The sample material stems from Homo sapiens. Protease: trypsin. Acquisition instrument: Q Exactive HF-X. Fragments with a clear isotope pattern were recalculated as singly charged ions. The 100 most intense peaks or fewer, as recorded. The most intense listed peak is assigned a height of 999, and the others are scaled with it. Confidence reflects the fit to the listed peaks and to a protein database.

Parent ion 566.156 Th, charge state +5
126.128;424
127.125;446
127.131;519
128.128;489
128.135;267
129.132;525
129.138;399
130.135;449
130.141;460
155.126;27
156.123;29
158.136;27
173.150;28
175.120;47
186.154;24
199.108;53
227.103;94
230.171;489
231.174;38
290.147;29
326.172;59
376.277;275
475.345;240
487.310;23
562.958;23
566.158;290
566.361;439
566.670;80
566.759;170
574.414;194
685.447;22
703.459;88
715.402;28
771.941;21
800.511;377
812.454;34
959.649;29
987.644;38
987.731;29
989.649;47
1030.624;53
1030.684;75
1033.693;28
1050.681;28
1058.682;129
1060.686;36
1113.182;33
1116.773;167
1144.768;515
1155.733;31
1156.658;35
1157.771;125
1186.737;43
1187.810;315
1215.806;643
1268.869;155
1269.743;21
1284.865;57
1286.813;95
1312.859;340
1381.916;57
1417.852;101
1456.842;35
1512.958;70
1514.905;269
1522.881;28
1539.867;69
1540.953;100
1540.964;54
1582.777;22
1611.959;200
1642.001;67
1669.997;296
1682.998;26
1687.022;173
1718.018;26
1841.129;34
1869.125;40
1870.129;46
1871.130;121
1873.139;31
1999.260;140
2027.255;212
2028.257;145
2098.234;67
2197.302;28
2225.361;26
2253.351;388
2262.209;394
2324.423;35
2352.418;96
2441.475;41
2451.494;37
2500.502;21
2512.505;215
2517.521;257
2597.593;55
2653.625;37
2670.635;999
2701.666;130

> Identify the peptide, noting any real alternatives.
[TMT6plex]-AK[TMT6plex]K[TMT6plex]EAPPMEK[TMT6plex]PEVVK[TMT6plex] (99%)

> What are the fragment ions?
1215.81: b(5); 129.13: tag reporter; 127.13: tag reporter; 1144.77: b(4); 230.17: tag ion; 128.13: tag reporter; 130.14: tag reporter; 130.14: tag reporter; 127.13: tag reporter; 566.36: prec^5 isotope; 126.13: tag reporter; 129.14: tag reporter; 2253.35: b(12); 800.51: y(5); 1312.86: b(6); 1187.81: a(5); 1670.00: b(9); 566.16: prec^5; 376.28: y(1); 1514.91: y(9); 128.14: tag reporter; 475.35: y(2); 2027.26: b(10); 1611.96: y(10); 574.41: y(3); 1116.77: a(4); 2028.26: b(10) isotope; 1999.26: a(10); 1157.77: y(6); 1417.85: y(8); 1540.95: b(8); 2352.42: b(13); 1286.81: y(7); 227.10: int(PE); 703.46: y(4); 1512.96: a(8); 1642.00: a(9); 326.17: int(PEV); 1284.87: a(6); 199.11: int(PE-CO); 231.17: tag ion isotope; 2451.49: b(14); 2324.42: a(13); 812.45: int(PPMEK[TMT6plex]); 987.73: a(3); 715.40: int(PMEK[TMT6plex]); 2225.36: a(12); 1683.00: y(11); 487.31: int(K[TMT6plex]E); 685.45: y(4)-H2O

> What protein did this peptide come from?
Small ribosomal subunit protein uS19 (RPS15, P62841), residues 63 to 77.

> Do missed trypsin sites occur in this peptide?
Total missed: 2 (after K2 and K3).

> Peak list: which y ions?
y1, y2, y3, y4, y5, y6, y7, y8, y9, y10 and y11.